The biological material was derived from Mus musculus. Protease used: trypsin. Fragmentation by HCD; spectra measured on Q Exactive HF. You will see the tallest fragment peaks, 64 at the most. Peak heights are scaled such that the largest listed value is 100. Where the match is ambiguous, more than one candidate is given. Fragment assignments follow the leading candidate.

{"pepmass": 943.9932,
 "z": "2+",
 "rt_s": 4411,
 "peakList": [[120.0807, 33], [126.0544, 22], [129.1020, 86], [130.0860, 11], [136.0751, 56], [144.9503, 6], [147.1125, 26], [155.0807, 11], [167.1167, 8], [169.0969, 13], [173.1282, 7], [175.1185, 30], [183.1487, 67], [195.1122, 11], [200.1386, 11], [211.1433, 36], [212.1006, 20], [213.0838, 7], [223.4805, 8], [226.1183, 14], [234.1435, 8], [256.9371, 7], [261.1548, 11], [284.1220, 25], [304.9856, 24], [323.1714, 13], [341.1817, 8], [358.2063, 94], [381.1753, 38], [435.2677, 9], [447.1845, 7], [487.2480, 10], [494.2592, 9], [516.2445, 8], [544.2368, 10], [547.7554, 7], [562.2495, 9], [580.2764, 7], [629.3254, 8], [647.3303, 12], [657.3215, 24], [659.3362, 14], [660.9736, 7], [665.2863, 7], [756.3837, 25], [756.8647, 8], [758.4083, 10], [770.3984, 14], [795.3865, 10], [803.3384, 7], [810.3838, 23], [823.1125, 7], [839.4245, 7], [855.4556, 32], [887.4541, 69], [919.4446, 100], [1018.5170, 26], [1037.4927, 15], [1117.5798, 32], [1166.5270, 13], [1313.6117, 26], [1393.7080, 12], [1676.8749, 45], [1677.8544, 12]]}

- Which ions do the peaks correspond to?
  147.1125 -> y1 +K, 261.1548 -> y2 +N, 358.2063 -> y3 +P, 487.2480 -> y4 +E, 919.4446 -> y8, 1018.5170 -> y9 +V, 1117.5798 -> y10 +V, 887.4541 -> y16 2+, 211.1433 -> b2 +LP, 494.2592 -> b5 +PGE, 657.3215 -> b6 +Y, 770.3984 -> b7 +I, 129.1020 -> y1-H2O, 130.0860 -> y1-NH3, 341.1817 -> y3-NH3, 183.1487 -> a2, 629.3254 -> a6, 155.0807 -> int PG, 167.1167 -> int PP-CO, 195.1122 -> int PP, 212.1006 -> int PN, 284.1220 -> int PGE, 381.1753 -> int PPGE, 447.1845 -> int PGEY, 544.2368 -> int PPGEY, 562.2495 -> int PSTFE, 659.3362 -> int PGEYIV, 120.0807 -> imm(F), 136.0751 -> imm(Y)

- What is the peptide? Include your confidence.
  {"LPPGEYIVVPSTFEPNK": "very strong"}

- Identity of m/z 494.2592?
  What appears at m/z 494.2592 is b5, namely the first 5 residues (LPPGE), charge 1+.